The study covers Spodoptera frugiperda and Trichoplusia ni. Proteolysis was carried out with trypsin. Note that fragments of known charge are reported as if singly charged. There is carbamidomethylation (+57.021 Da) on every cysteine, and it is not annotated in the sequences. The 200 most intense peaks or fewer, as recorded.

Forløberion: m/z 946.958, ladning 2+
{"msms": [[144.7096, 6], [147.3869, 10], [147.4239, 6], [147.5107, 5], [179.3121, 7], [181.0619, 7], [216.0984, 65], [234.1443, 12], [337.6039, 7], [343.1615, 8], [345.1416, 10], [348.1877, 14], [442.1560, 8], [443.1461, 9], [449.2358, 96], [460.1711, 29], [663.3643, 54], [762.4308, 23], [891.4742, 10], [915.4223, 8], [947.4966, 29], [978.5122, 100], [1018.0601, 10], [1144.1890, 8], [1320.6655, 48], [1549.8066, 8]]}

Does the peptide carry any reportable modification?
Negative.

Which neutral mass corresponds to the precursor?
A neutral mass of 1891.901 Da follows from (m/z − 1.00728) × 2.

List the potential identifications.
SQEDIDNISEVTITNSK - 99%

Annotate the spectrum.
234.14 [y2 +SK], 348.19 [y3 +N], 449.24 [y4 +T], 663.36 [y6 +TI], 762.43 [y7 +V], 891.47 [y8 +E], 978.51 [y9 +S], 1320.67 [y12 +DNI], 216.10 [b2 +SQ], 345.14 [b3 +E], 460.17 [b4 +D], 915.42 [b8], 442.16 [b4-18], 443.15 [b4-17], 343.16 [int. IDN]

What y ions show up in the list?
y2, y3, y4, y6, y7, y8, y9 and y12.

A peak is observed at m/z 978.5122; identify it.
m/z 978.5122 is assigned as y9, that is, the last 9 residues (SEVTITNSK), charge 1+.

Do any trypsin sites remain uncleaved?
None.

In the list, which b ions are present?
b2, b3, b4 and b8.